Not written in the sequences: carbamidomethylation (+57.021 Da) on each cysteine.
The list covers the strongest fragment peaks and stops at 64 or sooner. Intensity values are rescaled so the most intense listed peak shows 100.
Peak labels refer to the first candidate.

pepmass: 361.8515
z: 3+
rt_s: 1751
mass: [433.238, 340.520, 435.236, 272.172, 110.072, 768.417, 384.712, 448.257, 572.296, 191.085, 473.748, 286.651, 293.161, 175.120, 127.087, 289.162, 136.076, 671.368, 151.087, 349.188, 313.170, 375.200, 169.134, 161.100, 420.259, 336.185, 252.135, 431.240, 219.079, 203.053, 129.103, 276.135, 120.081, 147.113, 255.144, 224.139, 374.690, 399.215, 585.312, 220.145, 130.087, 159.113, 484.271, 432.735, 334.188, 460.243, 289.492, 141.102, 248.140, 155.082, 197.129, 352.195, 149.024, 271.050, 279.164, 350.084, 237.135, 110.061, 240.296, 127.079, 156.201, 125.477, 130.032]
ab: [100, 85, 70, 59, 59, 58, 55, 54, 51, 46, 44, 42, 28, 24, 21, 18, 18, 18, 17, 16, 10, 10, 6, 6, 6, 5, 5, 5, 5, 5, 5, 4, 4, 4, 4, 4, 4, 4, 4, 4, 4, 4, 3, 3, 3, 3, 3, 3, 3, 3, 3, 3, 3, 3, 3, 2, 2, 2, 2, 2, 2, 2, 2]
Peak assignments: y1 175.120; y2 272.172; y3 435.236; y4 572.296; y4^2 286.651; y5 671.368; y5^2 336.185; y6 768.417; y6^2 384.712; y7^2 433.238; y7^3 289.162; b2 219.079; y2-NH3 255.144; y8-NH3^2 460.243; b2-CH4SO 155.082; b3-CH4SO 252.135; b4-CH4SO 349.188; b5-CH4SO 448.257; b6-CH4SO 585.312; a2 191.085; p-CH4SO^3 340.520; internal PV-CO 169.134; internal PV 197.129; internal VH 237.135; internal PVH 334.188; internal PPVH 431.240; Imm-H 110.072; Imm-Y 136.076
Candidate: M[Oxidation]APPVHYPR, probability 99%
PTMs: oxidation on M1
Intensity explained: 78%
Protein: Grainyhead-like protein 2 homolog (GRHL2, Q6ISB3)
Species: Homo sapiens

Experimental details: The origin of the sample is Homo sapiens. Acquired with HCD fragmentation.